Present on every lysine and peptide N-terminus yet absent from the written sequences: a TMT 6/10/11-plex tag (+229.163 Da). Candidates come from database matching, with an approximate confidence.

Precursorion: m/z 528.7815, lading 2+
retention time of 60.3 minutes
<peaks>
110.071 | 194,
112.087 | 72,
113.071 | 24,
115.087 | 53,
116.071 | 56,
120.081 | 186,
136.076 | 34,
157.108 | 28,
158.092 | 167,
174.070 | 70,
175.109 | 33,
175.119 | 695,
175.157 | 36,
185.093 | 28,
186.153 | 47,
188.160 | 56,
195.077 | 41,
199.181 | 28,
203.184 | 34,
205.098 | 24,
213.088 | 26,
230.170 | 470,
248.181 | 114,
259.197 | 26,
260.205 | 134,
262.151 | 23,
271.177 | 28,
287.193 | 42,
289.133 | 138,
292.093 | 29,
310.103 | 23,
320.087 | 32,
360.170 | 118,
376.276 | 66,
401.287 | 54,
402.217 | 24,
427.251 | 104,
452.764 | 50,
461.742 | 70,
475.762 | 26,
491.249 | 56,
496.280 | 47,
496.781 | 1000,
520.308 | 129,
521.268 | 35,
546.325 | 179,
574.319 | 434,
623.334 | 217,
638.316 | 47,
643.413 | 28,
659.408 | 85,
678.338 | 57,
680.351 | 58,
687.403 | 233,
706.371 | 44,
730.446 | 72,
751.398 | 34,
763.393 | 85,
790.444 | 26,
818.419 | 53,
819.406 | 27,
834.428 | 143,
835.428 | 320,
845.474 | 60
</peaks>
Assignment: GM(+15.99)GFLMR
Estimated confidence: secure, 99%
Mods: oxidation on M2
Elemental formula: C43[13C]4H78N11[15N]O11S2
Bonds covered: 6 of 6
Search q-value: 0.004
Protein match: Stalled ribosome sensor GCN1 (GCN1, Q92616)
Order not fixed by the main ion series: none
Peak assignments:
precursor-CH4SO++	496.78
y1	175.12
cleaved tag	230.17
b4-CH4SO	574.32
b5-CH4SO	687.40
y5	623.33
imm F	120.08
y1-NH3	158.09
y2-NH3	289.13
b3-CH4SO	427.25
imm R-NH3	112.09
b3	491.25
b4	638.32
y6-CH4SO	706.37
b1	287.19
b5	751.40
y1-H2O	157.11
a1	259.20
y3-NH3	402.22

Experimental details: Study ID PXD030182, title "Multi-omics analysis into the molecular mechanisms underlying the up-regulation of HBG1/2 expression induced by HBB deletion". Origin (species): Homo sapiens. The study asks how homozygous knockout of HBB in the human erythroid progenitor cell line HUDEP2 leads to up-regulation of HBG1/2 (fetal globin). Wild-type and HBB-knockout cells (three biological replicates each) were compared by ATAC-seq, RNA-seq, TMT-labelled proteomics and TiO2-enriched phosphoproteomics. The sample: strain: HUDEP2; material: cells; mixed conditions: wild type and HBB knockout. The proteins had been digested by trypsin. Instrument and fragmentation method: LTQ Orbitrap, HCD.